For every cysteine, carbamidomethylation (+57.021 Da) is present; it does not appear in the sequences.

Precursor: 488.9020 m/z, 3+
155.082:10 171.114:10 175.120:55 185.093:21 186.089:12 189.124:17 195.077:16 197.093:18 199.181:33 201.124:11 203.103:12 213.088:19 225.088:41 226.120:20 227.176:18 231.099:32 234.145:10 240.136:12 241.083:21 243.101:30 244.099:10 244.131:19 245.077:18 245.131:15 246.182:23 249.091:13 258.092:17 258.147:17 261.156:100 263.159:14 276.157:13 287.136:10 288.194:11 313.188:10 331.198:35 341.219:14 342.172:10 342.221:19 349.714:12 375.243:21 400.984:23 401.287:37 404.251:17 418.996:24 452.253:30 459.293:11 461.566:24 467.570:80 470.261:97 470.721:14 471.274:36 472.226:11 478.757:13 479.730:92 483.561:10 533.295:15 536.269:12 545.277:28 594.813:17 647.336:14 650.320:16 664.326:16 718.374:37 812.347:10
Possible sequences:
1. M[Oxidation]EVDEEEKKPSK, probability 90%
Modifications: oxidation on M1
Chemical formula: C60H101N15O25S
Calculated mass: 1463.6814 Da
Mass error: +1.9 ppm
Explained intensity: 18%
Cleavages seen: 5 of 11
Protein match: 26S proteasome non-ATPase regulatory subunit 1 (A0A8R2AM35)
Organism: Bombyx mori
Precursor neutral mass: 1463.684 Da
Order taken from the database: M1-E2, D4-K8, S11-K12
Matched peaks: 234.15: y2 | 331.20: y3 | 459.29: y4 | 545.28: y9(2+) | 594.81: y10(2+) | 313.19: y3-H2O | 349.71: y6-H2O(2+) | 478.76: y8-H2O(2+) | 536.27: y9-H2O(2+) | 650.32: y11-H2O(2+) | 213.09: b2-CH4SO | 249.09: a2 | 467.57: precursor-CH4SO(3+)

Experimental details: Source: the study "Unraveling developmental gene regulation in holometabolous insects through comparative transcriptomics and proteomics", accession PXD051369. This one is from Bombyx mori. The sample: material: whole animal; time: pupa, day 3 post-pupation; stage: pupa. The proteins had been digested by trypsin. The instrument was Orbitrap Exploris 480, and the fragmentation method was HCD.